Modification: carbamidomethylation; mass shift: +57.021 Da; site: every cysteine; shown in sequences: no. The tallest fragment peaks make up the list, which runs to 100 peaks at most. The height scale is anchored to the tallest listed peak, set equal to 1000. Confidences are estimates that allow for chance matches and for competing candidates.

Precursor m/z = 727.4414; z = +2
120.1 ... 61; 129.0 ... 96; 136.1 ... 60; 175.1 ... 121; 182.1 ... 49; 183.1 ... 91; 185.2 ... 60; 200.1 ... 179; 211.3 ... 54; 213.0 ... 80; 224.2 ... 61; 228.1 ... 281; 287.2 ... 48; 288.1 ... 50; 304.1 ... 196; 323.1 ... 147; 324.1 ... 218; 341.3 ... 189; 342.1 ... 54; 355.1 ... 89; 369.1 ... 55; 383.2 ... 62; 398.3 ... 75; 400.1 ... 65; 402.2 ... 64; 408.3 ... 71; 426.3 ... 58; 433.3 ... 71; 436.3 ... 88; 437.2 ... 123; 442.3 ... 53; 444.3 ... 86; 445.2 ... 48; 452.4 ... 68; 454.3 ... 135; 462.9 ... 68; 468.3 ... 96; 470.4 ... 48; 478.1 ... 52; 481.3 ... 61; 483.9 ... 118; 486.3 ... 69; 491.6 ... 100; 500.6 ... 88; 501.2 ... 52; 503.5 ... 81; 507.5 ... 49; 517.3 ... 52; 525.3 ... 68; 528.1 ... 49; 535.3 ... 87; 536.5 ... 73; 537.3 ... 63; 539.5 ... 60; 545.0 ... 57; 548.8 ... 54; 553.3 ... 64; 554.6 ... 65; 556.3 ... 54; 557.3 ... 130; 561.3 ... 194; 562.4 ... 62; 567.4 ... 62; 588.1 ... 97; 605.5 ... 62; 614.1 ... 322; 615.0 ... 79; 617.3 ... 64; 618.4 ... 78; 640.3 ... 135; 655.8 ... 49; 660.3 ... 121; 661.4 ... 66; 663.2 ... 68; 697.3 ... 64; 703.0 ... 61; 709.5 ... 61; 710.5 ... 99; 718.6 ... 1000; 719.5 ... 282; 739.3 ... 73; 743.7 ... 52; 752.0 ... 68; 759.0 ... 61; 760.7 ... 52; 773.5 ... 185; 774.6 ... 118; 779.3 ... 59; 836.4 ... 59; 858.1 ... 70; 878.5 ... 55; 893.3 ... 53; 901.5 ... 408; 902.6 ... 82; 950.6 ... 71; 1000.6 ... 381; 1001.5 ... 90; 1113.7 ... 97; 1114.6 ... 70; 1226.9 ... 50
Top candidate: QVLLVQIVKEER
Assignment confidence: 0.99
PTMs: none | Theoretical neutral mass: 1452.8664 Da | Share of listed intensity explained: 53% | Bonds covered: 10 of 11 | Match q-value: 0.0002 | Neutral mass: 1452.868 Da | Residues whose order the peaks leave open: Q1-V2
Assignments: 718.6 precursor-H2O++, 901.5 y7, 1000.6 y8, 614.1 y10++, 228.1 b2, 324.1 b3-NH3, 304.1 y2, 561.3 y4, 341.3 b3, 773.5 y6, 200.1 a2, 323.1 b3-H2O, 454.3 b4, 557.3 y9++, 437.2 b4-NH3, 175.1 y1, 660.3 y5, 774.6 y6 isotope, 1113.7 y9, 1001.5 y8 isotope, 436.3 b4-H2O, 535.3 b5-H2O, 902.6 y7 isotope, 433.3 y3, 1114.6 y9 isotope, 525.3 a5, 661.4 y5 isotope, 553.3 b5, 562.4 y4 isotope, 426.3 a4, 287.2 y2-NH3

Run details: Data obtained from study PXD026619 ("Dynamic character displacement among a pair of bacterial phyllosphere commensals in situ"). Species listed for the study: Rhizobium sp. Leaf68 and Sphingomonas sp. Leaf257. For digestion, trypsin was used. Spectra from Orbitrap Fusion, fragmentation method HCD. Low-resolution MS/MS; allow 0.5 m/z on fragment masses.